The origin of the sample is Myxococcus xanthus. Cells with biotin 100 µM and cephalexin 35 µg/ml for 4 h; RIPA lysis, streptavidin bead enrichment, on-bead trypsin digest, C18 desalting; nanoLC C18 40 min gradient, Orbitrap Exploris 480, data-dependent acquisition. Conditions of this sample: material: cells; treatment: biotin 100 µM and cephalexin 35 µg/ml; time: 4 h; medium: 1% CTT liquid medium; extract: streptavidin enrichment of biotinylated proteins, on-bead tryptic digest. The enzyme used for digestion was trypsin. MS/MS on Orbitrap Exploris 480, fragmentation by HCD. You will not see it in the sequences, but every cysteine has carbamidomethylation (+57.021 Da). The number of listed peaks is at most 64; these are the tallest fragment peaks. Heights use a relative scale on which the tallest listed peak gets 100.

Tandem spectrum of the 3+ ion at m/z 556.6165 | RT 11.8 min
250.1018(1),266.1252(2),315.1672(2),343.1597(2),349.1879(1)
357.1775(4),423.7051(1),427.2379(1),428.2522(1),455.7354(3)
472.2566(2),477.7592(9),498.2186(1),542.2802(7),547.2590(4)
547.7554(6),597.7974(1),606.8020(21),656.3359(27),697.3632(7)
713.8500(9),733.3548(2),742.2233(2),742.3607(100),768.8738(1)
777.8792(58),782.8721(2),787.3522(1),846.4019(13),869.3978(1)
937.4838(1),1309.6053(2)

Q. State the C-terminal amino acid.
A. Arginine, symbol R.

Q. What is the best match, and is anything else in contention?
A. LAGDVEETRPGAPAER (prob. 99%)

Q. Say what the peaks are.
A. y4 at 472.2566, y7 +PGA at 697.3632, y7(2+) at 349.1879, y8(2+) +R at 427.2379, y9(2+) +T at 477.7592, y10(2+) +E at 542.2802, y11(2+) +E at 606.8020, y12(2+) +V at 656.3359, y13(2+) +D at 713.8500, y14(2+) +G at 742.3607, y15(2+) +A at 777.8792, b4 at 357.1775, y9-NH3 at 937.4838, y11-H2O(2+) at 597.7974, y14-H2O(2+) at 733.3548, y15-H2O(2+) at 768.8738, internal AGDV at 343.1597

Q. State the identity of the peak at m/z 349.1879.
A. The ion observed at m/z 349.1879 is y7(2+). It represents the last 7 residues (PGAPAER), charge 2+.